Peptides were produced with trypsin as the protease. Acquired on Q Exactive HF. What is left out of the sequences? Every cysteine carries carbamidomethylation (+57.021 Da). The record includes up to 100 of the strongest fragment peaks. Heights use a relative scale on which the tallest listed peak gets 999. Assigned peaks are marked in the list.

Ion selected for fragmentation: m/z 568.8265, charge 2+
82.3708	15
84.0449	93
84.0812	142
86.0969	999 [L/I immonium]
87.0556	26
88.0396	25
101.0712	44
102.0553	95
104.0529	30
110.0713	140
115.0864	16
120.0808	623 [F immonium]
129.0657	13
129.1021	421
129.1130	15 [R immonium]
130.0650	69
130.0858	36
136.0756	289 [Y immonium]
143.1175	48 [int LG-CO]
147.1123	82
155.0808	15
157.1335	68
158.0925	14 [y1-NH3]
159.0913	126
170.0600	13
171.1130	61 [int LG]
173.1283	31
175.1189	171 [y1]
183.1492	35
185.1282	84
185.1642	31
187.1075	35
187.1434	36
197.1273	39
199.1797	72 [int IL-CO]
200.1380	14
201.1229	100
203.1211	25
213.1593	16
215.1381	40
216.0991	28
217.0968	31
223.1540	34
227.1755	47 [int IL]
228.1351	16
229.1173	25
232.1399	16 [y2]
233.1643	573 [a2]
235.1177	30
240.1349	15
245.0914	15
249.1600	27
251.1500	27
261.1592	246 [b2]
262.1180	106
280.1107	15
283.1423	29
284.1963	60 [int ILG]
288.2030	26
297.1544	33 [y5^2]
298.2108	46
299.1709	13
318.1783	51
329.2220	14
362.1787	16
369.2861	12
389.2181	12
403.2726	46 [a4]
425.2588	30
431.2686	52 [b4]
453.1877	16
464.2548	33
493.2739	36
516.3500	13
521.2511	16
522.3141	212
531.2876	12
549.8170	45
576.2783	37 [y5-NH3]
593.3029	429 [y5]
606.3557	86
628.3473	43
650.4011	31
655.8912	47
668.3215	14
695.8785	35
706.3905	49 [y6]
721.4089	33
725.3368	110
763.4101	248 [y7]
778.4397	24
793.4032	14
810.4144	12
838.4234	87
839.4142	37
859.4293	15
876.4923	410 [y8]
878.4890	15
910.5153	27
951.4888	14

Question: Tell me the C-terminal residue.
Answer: R (arginine).

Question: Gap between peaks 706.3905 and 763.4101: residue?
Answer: The interval measures 57.0196 and matches glycine (G), residue mass 57.0215.

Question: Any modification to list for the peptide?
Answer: None.

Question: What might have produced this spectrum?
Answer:
- FILGLPTYGR [near certain, 99%]